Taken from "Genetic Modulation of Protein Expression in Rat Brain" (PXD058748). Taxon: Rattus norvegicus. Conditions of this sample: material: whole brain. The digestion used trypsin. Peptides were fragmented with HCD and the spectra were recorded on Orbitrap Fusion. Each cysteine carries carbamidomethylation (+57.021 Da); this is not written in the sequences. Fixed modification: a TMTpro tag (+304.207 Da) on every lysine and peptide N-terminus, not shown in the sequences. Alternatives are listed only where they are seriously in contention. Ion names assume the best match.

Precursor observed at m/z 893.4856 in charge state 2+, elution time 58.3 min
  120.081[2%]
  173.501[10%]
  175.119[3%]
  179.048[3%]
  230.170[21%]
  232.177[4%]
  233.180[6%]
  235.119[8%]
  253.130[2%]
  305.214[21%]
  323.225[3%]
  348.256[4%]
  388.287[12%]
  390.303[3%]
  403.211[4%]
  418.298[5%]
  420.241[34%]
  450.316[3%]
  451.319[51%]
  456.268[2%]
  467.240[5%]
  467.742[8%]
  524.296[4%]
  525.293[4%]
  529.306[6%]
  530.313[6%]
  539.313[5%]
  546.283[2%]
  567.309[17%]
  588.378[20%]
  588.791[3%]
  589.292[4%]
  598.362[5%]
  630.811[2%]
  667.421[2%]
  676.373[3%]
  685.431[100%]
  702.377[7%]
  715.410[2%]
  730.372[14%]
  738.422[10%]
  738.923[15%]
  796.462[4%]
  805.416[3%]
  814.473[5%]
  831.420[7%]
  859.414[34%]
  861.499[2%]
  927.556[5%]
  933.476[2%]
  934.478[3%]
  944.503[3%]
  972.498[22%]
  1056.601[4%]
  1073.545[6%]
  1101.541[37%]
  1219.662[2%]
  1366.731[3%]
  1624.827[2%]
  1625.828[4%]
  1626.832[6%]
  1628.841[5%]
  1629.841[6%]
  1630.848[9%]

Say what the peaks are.
451.319 (y1), 588.378 (y2), 685.431 (y3), 814.473 (y4), 927.556 (y5), 1056.601 (y6), 1219.662 (y7), 1366.731 (y8), 420.241 (b1), 567.309 (b2), 730.372 (b3), 859.414 (b4), 972.498 (b5), 1101.541 (b6), 667.421 (y3-18), 796.462 (y4-18), 539.313 (a2), 702.377 (a3), 831.420 (a4), 944.503 (a5), 1073.545 (a6), 235.119 (internal-PH), 120.081 (immonium F), 305.214 (intact tag)

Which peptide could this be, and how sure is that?
#1 DFYELEPHK: firm

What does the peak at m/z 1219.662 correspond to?
Ion y7 is the peak at m/z 1219.662: the last 7 residues (YELEPHK), charge 1+.

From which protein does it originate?
Glycogen phosphorylase, muscle form (Pygm, P09812), residues 471 to 479 (other genes whose proteins hold it: 1).

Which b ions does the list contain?
b1, b2, b3, b4, b5 and b6.

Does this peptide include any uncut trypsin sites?
No missed sites.